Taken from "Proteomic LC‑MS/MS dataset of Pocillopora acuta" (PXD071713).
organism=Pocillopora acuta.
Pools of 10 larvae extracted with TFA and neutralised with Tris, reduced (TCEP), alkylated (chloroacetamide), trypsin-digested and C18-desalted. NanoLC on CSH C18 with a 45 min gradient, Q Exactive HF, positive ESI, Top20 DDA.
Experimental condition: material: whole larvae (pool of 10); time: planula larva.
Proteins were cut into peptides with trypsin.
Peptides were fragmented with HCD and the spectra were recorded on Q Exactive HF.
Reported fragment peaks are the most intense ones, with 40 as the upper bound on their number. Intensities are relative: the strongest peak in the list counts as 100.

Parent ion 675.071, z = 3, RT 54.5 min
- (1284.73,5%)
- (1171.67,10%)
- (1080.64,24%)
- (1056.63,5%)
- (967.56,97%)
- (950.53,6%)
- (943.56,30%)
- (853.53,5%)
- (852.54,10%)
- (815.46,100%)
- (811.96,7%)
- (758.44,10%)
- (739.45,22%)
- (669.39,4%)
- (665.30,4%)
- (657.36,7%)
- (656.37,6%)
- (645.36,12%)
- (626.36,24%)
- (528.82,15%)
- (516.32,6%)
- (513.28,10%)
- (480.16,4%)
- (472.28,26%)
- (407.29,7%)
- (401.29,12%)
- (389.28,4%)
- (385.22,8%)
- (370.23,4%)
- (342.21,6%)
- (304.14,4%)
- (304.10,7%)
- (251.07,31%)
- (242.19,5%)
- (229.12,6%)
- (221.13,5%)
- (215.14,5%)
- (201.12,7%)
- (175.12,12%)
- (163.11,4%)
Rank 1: RLDQILLDIKGLEDIIR - 50% or RLDQILLDIKGLEDLIR - 50%
Assigned peaks (best match): y7 = 815.46, b8 = 967.56, y8 = 943.56, y8^2 = 472.28, b5 = 626.36, b9 = 1080.64, b6 = 739.45, y9^2 = 528.82, y5 = 645.36, y3 = 401.29, y1 = 175.12, y10 = 1171.67, b7 = 852.54, b4 = 513.28, y6 = 758.44, b3 = 385.22, internal LD-CO = 201.12, b14^2 = 811.96, y4 = 516.32, internal LLD = 342.21, internal LD = 229.12, b8-NH3 = 950.53, internal IK = 242.19, b6^2 = 370.23, p-NH3^3 = 669.39